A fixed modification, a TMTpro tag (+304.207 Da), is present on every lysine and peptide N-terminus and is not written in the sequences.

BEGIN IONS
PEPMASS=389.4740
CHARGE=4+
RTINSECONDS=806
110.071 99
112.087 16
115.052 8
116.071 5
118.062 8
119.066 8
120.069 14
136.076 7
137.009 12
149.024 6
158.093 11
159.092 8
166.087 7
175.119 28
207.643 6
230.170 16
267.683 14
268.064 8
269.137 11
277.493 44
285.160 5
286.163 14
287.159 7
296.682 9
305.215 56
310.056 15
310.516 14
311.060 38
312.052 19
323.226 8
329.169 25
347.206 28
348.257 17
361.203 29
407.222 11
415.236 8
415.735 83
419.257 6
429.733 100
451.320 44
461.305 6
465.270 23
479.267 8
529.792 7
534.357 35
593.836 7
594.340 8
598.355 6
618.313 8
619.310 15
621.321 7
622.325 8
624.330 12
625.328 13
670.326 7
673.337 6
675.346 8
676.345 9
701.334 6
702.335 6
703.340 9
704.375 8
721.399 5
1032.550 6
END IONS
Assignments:
429.733,b4 2+
110.071,imm H
305.215,cleaved tag
451.320,y1
534.357,y2-CH4SO
361.203,b3 2+
112.087,imm R-NH3
296.682,b2 2+
479.267,b5 2+
704.375,b3-NH3
598.355,y2
721.399,b3
Leading candidate: MREHVM(ox)K (99%)
Mods: oxidation on M6; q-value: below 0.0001; From protein: Nucleobindin-1 (NUCB1, Q02818)

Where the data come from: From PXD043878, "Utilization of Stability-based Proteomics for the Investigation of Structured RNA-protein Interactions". Sample species: Homo sapiens. Experimental condition: strain: LNCaP; material: nuclear lysate. The proteins had been digested by trypsin. Acquired on Orbitrap Exploris 480 with HCD.